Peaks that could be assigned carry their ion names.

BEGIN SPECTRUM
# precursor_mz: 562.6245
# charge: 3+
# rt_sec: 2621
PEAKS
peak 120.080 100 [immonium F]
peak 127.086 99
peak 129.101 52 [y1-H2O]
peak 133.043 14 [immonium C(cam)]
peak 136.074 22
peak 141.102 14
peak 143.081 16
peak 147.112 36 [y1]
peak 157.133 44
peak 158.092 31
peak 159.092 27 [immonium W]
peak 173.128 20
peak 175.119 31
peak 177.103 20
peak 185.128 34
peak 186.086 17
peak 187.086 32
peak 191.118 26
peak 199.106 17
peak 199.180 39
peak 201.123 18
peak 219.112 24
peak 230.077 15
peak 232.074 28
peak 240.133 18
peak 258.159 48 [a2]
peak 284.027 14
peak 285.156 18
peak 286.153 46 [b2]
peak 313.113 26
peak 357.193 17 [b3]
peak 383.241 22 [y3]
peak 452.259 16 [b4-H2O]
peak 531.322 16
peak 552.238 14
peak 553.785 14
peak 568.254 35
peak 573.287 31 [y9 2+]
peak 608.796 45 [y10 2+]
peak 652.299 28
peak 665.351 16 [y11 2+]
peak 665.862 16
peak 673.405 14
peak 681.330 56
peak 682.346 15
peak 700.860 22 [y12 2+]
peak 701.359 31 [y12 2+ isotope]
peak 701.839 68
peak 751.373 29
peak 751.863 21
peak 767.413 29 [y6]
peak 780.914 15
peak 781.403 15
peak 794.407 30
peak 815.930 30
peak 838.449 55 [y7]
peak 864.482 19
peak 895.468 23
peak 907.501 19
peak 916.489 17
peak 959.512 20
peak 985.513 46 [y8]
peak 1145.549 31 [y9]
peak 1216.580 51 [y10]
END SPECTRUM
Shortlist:
#1 VWAIAC[Carbamidomethyl]FAQQQHVK (99%)
Modified residues: carbamidomethylation on C6
Monoisotopic mass: 1684.8508 Da
Precursor error: +0.5 ppm
Explained intensity: 39%
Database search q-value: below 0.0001
Protein's organism: Caenorhabditis elegans
Observed mass: 1684.852 Da
Residues the ladder does not order: V1-W2, H12-V13

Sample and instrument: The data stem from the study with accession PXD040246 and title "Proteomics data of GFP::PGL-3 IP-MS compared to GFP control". The sample analysed here came from Caenorhabditis elegans. Sample conditions: material: embryos; treatment: heat stress (26 °C); extract: GFP-Trap immunoprecipitation. Enzyme used for proteolysis: trypsin. Run on Orbitrap Exploris 480, fragmented with HCD.